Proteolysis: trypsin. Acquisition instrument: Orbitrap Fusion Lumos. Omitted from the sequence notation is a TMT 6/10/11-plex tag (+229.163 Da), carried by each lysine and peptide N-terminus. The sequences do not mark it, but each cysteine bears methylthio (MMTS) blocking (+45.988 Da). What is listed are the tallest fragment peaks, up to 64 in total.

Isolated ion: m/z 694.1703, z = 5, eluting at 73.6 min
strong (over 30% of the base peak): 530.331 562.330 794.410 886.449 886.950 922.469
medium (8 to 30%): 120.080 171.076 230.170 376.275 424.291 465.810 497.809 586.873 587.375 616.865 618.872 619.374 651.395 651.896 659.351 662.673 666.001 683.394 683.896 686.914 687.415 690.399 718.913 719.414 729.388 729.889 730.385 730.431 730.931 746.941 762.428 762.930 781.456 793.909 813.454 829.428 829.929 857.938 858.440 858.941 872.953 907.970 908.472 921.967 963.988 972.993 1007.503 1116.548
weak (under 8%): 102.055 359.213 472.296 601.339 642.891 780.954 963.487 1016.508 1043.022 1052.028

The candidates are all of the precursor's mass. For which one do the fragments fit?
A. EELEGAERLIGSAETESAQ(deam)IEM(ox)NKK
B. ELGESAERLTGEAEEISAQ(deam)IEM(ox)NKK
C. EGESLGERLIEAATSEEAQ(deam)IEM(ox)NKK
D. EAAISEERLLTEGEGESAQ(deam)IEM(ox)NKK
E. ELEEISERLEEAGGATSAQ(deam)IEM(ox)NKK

Answer: E
Counting the matched b and y ions gives 13 for A, 10 for B, 9 for C, 10 for D and 18 for E.

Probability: 85%
Also possible: ELEEISERLEEAGGATSAQIEM(ox)NKK at M+1, 10%
Annotated peaks for the leading candidate:
376.275,y1
424.291,y3++
497.809,y4++
562.330,y5++
618.872,y6++
683.394,y7++
718.913,y8++
762.428,y9++
359.213,b1
472.296,b2
601.339,b3
730.385,b4
729.388,b10++
793.909,b11++
829.428,b12++
857.938,b13++
886.449,b14++
921.967,b15++
465.810,y4-CH4SO++
530.331,y5-CH4SO++
586.873,y6-CH4SO++
651.395,y7-CH4SO++
686.914,y8-CH4SO++
730.431,y9-CH4SO++
963.487,b16-H2O++
1007.503,b17-NH3++
1043.022,b18-NH3++
102.055,Imm-E
230.170,intact tag
587.375,y6-CH4SO++ isotope
619.374,y6++ isotope
651.896,y7-CH4SO++ isotope
683.896,y7++ isotope
687.415,y8-CH4SO++ isotope
719.414,y8++ isotope
729.889,b10++ isotope
762.930,y9++ isotope
794.410,b11++ isotope
829.929,b12++ isotope
858.440,b13++ isotope
858.941,b13++ 2nd isotope
886.950,b14++ isotope
922.469,b15++ isotope
963.988,b16-H2O++ isotope